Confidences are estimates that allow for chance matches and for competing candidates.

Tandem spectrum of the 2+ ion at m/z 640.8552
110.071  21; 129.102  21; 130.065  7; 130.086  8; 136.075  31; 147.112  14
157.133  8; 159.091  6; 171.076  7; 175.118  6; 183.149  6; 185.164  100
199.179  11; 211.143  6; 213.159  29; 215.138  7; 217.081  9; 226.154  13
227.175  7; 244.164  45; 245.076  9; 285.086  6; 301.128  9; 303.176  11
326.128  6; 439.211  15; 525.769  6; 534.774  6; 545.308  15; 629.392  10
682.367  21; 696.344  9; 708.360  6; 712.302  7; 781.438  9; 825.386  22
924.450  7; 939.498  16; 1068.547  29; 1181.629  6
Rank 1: VIESAVHGMLPK
Estimated confidence: 99%
Modifications: none | Formula: C57H97N15O16S | Calculated monoisotopic mass: 1279.6958 Da | Precursor error: +0.0 ppm | Share of listed intensity explained: 69% | Backbone bonds with an ion: 9 of 11 | Neutral mass: 1279.696 Da
Peak assignments: y1 147.112, y2 244.164, y5 545.308, y6 682.367, y7 781.438, y9 939.498, y10 1068.547, y10(2+) 534.774, y11 1181.629, b2 213.159, b9 924.450, y1-H2O 129.102, y1-NH3 130.086, y2-H2O 226.154, y10-H2O(2+) 525.769, a2 185.164, int LP-CO 183.149, int LP 211.143, int ES 217.081, int HGM 326.128, int HGML 439.211, imm H 110.071

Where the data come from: Enzyme used for proteolysis: trypsin. Spectra were acquired on Q Exactive. These are deconvoluted peaks, so an ion of higher charge, the precursor included, can appear at its 1+ m/z.